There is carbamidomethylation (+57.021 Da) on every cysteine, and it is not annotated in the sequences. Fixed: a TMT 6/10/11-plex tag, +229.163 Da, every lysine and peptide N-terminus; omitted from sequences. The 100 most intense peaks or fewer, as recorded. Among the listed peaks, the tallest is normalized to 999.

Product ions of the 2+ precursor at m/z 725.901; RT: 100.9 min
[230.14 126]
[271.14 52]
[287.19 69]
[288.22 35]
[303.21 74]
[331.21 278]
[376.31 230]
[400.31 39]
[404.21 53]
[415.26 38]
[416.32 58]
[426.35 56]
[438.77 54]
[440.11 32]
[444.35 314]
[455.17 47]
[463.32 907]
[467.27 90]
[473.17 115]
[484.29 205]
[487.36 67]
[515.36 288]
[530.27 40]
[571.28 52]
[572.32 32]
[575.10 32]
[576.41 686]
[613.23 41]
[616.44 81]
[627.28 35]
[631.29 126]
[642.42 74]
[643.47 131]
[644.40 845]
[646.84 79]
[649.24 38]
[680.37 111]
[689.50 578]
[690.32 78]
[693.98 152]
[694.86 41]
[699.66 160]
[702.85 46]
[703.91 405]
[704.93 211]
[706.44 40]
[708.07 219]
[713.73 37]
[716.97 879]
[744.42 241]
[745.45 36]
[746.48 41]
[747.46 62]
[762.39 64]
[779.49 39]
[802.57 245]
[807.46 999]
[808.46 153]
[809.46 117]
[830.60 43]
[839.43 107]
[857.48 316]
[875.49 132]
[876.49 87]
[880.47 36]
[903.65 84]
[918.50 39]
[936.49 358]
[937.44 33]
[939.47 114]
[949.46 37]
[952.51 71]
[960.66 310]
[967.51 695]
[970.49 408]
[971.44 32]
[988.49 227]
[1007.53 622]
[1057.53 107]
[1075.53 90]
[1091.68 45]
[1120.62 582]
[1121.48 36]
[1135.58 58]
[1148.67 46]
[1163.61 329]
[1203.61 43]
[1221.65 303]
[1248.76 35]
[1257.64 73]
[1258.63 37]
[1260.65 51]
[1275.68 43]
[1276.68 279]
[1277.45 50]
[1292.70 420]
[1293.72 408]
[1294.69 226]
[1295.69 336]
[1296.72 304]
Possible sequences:
  TLAEYCPVLR, near certain
PTMs: only the fixed ones | Chemical formula: C62[13C]4H108N15[15N]O18S | Intensity explained: 43% | Backbone bonds with an ion: 7 of 9 | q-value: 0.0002 | Source protein: F-box/LRR-repeat protein 15 (FBXL15, Q9H469) | Precursor neutral mass: 1449.787 Da
Ion assignments: 271.14: y2-NH3 | 288.22: y2 | 303.21: a1 | 331.21: b1 | 416.32: a2 | 426.35: b2-H2O | 444.35: b2 | 467.27: y4-NH3 | 484.29: y4 | 487.36: a3 | 515.36: b3 | 616.44: a4 | 644.40: y5 or b4 | 716.97: prec-H2O^2+ | 779.49: a5 | 807.46: y6 | 808.46: y6 isotope | 918.50: y7-H2O | 936.49: y7 | 937.44: y7 isotope | 939.47: a6 | 949.46: b6-H2O | 967.51: b6 | 1007.53: y8 | 1120.62: y9 | 1121.48: y9 isotope | 1135.58: a8 | 1163.61: b8 | 1248.76: a9 | 1276.68: b9

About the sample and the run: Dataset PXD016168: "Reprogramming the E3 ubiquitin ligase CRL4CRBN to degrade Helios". The sample originates from Homo sapiens. The digest was prepared with trypsin. Spectra were recorded on Orbitrap Fusion Lumos using CID fragmentation. Fragment tolerance: 0.5 m/z.